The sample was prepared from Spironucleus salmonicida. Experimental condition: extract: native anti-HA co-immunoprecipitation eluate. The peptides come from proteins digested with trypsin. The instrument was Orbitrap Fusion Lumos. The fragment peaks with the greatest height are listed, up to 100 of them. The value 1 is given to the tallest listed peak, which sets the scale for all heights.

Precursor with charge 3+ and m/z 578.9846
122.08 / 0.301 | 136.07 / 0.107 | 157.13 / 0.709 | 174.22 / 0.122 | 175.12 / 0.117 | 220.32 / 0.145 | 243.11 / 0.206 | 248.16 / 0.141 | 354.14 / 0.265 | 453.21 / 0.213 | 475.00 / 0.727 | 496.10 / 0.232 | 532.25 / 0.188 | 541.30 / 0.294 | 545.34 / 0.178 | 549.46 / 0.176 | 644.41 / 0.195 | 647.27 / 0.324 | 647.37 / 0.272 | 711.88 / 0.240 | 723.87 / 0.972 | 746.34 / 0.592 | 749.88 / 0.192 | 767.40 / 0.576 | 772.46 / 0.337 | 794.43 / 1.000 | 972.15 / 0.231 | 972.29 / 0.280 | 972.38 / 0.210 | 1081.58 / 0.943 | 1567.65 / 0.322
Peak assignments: y2 +TK 248.16, y6 647.37, y7 +F 794.43, y10 +SSI 1081.58, y10++ 541.30, y13++ +NQV 711.88, y14-NH3++ 767.40, a2 157.13
Proposed sequence: AIQNQVSSIFGDKVTK
Reliability: fairly high
Calculated mass: 1733.9312 Da; Error: +0.4 ppm; Share of listed intensity explained: 39%; Backbone bonds with an ion: 5 of 15; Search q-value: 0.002; Source protein: Hsp88-like protein (SS50377_12298, V6LTM7); Residues: 357-372; Species: Spironucleus salmonicida; Measured neutral mass: 1733.932 Da